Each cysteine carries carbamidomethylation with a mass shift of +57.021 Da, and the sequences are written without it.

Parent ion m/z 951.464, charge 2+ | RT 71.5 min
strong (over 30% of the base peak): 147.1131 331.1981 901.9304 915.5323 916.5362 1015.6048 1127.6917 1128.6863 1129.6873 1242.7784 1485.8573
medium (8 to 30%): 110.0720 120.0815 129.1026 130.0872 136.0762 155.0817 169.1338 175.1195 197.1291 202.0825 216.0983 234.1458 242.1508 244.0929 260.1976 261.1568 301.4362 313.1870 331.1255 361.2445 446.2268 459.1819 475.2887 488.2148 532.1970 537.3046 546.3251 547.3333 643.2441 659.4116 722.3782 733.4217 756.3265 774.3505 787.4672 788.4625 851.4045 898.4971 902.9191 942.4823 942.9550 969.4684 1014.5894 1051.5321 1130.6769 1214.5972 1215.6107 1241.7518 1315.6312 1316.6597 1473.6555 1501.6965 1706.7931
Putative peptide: VPGFGETYSLEYLDPSK 0.99
Modifications: none; Calculated mass: 1900.9095 Da; Intensity explained: 32%; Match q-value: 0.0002; Protein: Lysosomal phospholipase A and acyltransferase precursor (pla2g15, A0AB13A862); Protein positions: 118-134; Protein's organism: Danio rerio
Fragment assignments: 120.0815 immonium F, 129.1026 y1-H2O+, 130.0872 y1-NH3+, 136.0762 immonium Y, 147.1131 y1+, 169.1338 a2+, 197.1291 b2+, 234.1458 y2+, 313.1870 y3-H2O+, 331.1981 y3+, 446.2268 y4+, 488.2148 PGFGE internal, 722.3782 y6+, 901.9304 y16++, 942.9550 parent-NH3++, 1051.5321 y9+, 1214.5972 y10+, 1215.6107 y10+ isotope, 1501.6965 y13+

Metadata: Sample from Danio rerio. Sample conditions: material: gastrointestinal tract. Digestion: trypsin. Spectra were acquired by HCD fragmentation; the instrument was Q Exactive HF.